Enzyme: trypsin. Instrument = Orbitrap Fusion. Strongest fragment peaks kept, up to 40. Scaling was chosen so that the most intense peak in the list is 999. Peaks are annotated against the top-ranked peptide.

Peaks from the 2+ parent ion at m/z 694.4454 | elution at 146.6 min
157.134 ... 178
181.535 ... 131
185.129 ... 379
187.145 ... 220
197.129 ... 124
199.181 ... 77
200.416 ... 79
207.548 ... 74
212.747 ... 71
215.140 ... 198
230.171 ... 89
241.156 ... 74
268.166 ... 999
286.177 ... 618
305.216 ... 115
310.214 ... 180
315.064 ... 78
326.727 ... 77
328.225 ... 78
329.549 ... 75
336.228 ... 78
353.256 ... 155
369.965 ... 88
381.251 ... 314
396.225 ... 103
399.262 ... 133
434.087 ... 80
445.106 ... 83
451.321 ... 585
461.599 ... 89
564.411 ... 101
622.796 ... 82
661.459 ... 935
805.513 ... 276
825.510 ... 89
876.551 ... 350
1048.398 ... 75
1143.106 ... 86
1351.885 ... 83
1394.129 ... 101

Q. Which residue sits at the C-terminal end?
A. Lysine (K).

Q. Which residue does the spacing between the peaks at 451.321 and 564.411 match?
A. The distance between the peaks is 113.090, which fits the residue mass of leucine or isoleucine (L/I), 113.084.

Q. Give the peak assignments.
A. 157.134 a2; 185.129 b2; 187.145 internal LT-CO; 197.129 internal LT-H2O; 215.140 internal LT; 268.166 b3-H2O; 286.177 b3; 305.216 cleaved tag; 310.214 internal LTL-H2O; 328.225 internal LTL; 381.251 b4-H2O; 399.262 b4; 451.321 y1; 564.411 y2; 661.459 y3; 805.513 y5; 876.551 y6

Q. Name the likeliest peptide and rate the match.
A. ALTLIAGSPLK[TMTpro] [confident]

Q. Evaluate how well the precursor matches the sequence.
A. We calculate m/z 694.4458, so the error is -0.6 ppm.

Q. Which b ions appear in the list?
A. b2, b3 and b4.

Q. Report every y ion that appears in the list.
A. y1, y2, y3, y5 and y6.